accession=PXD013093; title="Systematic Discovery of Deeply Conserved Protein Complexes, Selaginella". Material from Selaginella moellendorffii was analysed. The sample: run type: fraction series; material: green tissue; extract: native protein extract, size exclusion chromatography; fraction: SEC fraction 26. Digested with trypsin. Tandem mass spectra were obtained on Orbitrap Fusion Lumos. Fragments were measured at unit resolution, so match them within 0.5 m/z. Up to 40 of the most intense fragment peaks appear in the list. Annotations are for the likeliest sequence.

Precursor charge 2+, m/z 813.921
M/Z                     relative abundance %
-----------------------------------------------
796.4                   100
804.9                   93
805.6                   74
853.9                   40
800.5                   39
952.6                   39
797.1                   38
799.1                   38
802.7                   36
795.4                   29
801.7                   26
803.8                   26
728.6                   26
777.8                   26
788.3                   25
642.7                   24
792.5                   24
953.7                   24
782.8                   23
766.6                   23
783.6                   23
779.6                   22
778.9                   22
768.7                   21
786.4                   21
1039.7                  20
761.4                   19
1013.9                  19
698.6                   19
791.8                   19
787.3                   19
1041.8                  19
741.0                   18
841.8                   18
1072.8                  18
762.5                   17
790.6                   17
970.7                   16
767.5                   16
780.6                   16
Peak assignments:
m/z 804.9: p-18^2+
m/z 952.6: b11-18
m/z 728.6: y8
m/z 953.7: b11-18 13C
m/z 786.4: b9
m/z 841.8: y9
m/z 1072.8: y12
m/z 970.7: b11
Best hit: PSGVDVSSGIAGPDGIAK (40%)
Measured neutral mass: 1625.827 Da